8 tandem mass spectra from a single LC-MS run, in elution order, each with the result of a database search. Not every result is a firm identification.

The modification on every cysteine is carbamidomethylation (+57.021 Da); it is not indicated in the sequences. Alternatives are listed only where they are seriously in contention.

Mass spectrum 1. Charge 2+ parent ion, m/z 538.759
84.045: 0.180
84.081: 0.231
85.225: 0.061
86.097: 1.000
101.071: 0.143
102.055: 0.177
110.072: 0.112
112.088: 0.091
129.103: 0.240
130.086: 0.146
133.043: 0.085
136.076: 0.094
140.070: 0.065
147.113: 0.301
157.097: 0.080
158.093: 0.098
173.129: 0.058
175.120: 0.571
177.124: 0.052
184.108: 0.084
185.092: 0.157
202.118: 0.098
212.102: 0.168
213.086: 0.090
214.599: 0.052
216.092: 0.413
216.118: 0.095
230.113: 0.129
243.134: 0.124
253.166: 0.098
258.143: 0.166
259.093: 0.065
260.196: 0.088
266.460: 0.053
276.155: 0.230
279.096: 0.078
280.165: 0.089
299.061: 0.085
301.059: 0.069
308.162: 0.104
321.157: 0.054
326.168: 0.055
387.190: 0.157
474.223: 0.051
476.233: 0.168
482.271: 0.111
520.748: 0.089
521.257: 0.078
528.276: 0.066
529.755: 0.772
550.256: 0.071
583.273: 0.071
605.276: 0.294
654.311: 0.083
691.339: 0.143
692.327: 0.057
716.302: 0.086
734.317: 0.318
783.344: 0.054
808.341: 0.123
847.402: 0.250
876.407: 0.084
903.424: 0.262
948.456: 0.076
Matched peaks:
147.113: y1
276.155: y2
476.233: y4
605.276: y5
734.317: y6
847.402: y7
948.456: y8
230.113: b2
129.103: y1-H2O
130.086: y1-NH3
258.143: y2-H2O
387.190: y3-H2O
716.302: y6-H2O
212.102: b2-H2O
213.086: b2-NH3
326.168: b3-NH3
583.273: b5-H2O
654.311: b6-H2O
783.344: b7-H2O
101.071: a1
202.118: a2
529.755: precursor-H2O++
243.134: int LE
259.093: int EE
84.045: immonium E-H2O
84.081: immonium K-NH3
86.097: immonium L/I
102.055: immonium E
Hits: {"QTLEEAEEK": 0.99}
Theoretical neutral mass: 1075.5033 Da; Neutral mass: 1075.503 Da

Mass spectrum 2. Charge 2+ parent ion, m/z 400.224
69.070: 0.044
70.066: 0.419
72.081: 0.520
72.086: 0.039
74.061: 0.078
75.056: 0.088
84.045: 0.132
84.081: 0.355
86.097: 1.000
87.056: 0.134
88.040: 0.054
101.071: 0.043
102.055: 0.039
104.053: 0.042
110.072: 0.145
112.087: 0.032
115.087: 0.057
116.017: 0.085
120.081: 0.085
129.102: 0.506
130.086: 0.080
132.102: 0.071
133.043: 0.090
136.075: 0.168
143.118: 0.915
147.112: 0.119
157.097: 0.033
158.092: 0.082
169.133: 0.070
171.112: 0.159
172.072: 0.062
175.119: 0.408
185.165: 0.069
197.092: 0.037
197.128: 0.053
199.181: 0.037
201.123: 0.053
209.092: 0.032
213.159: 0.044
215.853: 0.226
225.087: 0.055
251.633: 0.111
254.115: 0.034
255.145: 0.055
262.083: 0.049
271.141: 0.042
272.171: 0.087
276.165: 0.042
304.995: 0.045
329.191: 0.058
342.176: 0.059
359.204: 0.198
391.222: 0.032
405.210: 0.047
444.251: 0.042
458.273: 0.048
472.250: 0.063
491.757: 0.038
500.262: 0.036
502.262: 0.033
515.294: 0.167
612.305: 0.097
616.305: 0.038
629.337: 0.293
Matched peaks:
175.119: y1
272.171: y2
359.204: y3
458.273: y4
515.294: y5
629.337: y6
171.112: b2
342.176: b4
158.092: y1-NH3
255.145: y2-NH3
612.305: y6-NH3
143.118: a2
391.222: precursor-H2O++
129.102: int GV-CO
157.097: int GV
172.072: int NG
271.141: int NGV
70.066: immonium P
72.081: immonium V
86.097: immonium L/I
87.056: immonium N
112.087: immonium R-NH3
Hits: {"GINGVSPR": 0.95}
Theoretical neutral mass: 798.4348 Da; Neutral mass: 798.433 Da

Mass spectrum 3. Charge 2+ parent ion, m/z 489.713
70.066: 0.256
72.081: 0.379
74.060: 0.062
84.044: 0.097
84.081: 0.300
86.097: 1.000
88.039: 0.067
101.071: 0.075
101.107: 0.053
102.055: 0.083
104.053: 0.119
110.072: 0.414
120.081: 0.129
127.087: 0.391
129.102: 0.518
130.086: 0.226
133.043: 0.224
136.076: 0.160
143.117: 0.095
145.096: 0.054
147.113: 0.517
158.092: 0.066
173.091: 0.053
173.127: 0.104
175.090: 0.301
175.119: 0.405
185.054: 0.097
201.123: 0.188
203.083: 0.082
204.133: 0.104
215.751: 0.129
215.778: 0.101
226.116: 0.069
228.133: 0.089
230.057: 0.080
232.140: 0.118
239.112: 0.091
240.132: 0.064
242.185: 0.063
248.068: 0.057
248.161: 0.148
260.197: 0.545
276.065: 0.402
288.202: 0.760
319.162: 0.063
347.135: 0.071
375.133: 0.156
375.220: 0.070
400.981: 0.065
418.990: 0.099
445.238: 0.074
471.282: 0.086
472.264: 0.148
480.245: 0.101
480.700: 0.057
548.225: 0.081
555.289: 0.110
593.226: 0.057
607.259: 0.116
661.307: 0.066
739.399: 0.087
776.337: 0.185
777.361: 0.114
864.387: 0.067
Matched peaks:
147.113: y1
204.133: y2
319.162: y3
548.225: y5
661.307: y6
776.337: y7
203.083: b2
129.102: y1-H2O
130.086: y1-NH3
175.090: a2
480.700: precursor-H2O++
84.081: immonium K-NH3
86.097: immonium L/I
88.039: immonium D
101.107: immonium K
104.053: immonium M
Hits: {"AMDLNDDGK": 0.85, "something else": 0.15}
Theoretical neutral mass: 977.4124 Da; Neutral mass: 977.411 Da

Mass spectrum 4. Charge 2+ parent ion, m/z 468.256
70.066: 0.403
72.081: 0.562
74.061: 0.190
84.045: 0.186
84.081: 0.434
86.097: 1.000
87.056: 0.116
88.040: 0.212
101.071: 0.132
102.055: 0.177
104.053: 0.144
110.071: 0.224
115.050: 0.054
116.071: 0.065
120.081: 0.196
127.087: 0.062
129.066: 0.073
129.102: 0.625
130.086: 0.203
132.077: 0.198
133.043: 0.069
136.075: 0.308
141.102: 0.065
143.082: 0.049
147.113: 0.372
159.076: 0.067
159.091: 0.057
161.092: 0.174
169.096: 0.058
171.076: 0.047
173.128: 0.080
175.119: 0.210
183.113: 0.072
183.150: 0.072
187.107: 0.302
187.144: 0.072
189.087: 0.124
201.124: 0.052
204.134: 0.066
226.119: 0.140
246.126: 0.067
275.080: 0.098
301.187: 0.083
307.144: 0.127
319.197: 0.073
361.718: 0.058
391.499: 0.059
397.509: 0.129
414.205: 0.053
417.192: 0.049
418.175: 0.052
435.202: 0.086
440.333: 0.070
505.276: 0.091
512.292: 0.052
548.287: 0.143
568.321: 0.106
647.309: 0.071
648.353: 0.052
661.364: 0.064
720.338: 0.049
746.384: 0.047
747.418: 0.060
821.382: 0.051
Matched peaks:
147.113: y1
319.197: y3
648.353: y6
747.418: y7
189.087: b2
129.102: y1-H2O
130.086: y1-NH3
201.124: y2-NH3
301.187: y3-H2O
171.076: b2-H2O
74.061: a1
161.092: a2
72.081: immonium V
84.081: immonium K-NH3
86.097: immonium L/I
88.040: immonium D
Hits: {"TSVDTITAK": 0.70, "something else": 0.30}
Neutral mass: 934.497 Da

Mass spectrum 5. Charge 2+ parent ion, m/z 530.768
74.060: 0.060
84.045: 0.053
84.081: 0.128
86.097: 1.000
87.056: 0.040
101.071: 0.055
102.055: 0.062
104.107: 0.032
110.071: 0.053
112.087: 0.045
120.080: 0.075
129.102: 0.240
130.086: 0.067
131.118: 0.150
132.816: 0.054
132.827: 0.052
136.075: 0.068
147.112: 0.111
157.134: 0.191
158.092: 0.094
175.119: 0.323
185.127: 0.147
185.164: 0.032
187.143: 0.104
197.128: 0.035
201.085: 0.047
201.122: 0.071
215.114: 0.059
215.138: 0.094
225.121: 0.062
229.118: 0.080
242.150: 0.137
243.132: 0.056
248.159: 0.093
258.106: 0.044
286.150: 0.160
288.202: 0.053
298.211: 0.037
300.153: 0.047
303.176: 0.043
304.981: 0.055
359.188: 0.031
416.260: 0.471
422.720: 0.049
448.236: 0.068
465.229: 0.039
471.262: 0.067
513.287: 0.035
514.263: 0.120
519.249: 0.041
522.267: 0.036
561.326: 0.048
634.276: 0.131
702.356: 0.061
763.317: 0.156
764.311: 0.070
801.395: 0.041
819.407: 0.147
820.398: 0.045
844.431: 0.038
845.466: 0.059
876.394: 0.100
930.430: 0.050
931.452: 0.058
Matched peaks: -
Hits: unknown
Neutral mass: 1059.521 Da

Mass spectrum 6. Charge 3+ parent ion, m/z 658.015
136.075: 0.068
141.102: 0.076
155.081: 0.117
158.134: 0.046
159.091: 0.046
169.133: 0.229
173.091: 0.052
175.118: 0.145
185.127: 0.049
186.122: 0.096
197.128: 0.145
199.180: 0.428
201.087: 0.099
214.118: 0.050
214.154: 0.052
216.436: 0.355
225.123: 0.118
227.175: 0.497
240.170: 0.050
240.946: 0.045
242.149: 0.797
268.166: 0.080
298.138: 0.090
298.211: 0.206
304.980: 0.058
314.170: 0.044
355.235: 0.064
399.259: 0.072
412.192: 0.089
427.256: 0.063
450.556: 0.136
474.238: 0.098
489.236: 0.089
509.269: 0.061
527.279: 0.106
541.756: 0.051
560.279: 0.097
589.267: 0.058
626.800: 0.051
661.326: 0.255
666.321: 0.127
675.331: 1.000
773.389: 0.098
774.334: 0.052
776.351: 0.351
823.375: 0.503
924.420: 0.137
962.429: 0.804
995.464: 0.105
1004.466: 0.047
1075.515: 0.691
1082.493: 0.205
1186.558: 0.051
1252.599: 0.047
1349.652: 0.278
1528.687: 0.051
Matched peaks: -
Hits: no peptide assigned
Neutral mass: 1971.023 Da

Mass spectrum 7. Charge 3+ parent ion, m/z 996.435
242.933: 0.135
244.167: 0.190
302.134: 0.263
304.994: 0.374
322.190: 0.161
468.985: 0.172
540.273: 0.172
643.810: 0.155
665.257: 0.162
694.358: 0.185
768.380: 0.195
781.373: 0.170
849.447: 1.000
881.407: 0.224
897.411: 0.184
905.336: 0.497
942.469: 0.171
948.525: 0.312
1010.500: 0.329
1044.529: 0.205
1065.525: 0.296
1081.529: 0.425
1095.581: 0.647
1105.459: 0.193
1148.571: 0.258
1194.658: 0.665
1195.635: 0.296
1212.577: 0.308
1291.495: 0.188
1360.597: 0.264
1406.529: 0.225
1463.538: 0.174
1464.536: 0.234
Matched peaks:
322.190: y2
768.380: y6
897.411: y7
1010.500: y8
1081.529: y9
1212.577: y10
905.336: b8
1105.459: b10
1291.495: b12
1406.529: b13
Hits: {"FCGSHCGVSIGEDGPSQMALEDLSMFR": 0.90}
Theoretical neutral mass: 2986.2718 Da; Neutral mass: 2986.283 Da

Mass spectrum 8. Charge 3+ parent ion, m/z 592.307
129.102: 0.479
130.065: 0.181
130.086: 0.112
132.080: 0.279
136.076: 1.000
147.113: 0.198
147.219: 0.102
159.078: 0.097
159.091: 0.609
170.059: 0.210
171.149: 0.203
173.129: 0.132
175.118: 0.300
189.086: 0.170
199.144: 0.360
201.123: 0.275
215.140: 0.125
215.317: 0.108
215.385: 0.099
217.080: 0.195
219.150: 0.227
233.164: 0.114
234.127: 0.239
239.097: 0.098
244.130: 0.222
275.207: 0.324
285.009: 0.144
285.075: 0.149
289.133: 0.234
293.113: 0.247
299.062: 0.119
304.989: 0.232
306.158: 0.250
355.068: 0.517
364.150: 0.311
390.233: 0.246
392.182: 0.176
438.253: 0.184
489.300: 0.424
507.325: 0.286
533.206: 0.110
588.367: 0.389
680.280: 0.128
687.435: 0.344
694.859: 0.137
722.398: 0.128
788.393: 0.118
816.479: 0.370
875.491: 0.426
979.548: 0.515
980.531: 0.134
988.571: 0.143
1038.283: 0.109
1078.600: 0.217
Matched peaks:
147.113: y1
275.207: y2
390.233: y3
489.300: y4
588.367: y5
687.435: y6
816.479: y7
979.548: y8
1078.600: y9
129.102: y1-H2O
130.086: y1-NH3
306.158: a2
364.150: int FSE
392.182: int VYE
136.076: immonium Y
159.091: immonium W
Hits: {"WFSEFVYEVVVDKK": 0.99}
Theoretical neutral mass: 1773.8978 Da; Neutral mass: 1773.899 Da

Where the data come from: The proteins were cleaved with trypsin. For these measurements the instrument was Q Exactive HF-X and fragmentation was done by HCD.